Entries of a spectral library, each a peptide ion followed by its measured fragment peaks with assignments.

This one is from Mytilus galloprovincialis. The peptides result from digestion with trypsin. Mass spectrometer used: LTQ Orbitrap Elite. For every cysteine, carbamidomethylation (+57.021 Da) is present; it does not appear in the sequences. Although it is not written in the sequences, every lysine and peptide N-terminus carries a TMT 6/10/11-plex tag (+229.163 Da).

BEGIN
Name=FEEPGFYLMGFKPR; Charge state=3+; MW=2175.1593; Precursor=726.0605
103.725: 116
110.071: 324
117.402: 135
120.081: 575 immonium F
120.178: 166
121.211: 162
136.076: 550 immonium Y
138.134: 113
151.236: 118
162.775: 128
175.119: 205 y1
230.170: 874 whole tag
248.182: 186
253.242: 1000
255.261: 972
257.255: 747
260.654: 142
261.269: 844
267.582: 126
279.526: 171
287.078: 133
290.889: 151
300.709: 145
341.678: 139
347.716: 155
398.051: 157
415.118: 153
429.089: 167
501.035: 187
506.281: 172 b2
616.774: 192
635.322: 311 b3
686.189: 175
789.402: 855 b5
826.950: 190 y12-H2O^2+
833.511: 197 y5
934.459: 283
936.462: 331 b6
964.560: 346 y6
1007.165: 218
1065.887: 224
1071.654: 239
1077.636: 327 y7
1099.531: 349 b7
1129.655: 397
1374.661: 259
1538.186: 255
1541.840: 414 y11
1635.866: 280
1659.722: 271
1712.755: 280
1956.651: 384
END
Match probability: 99%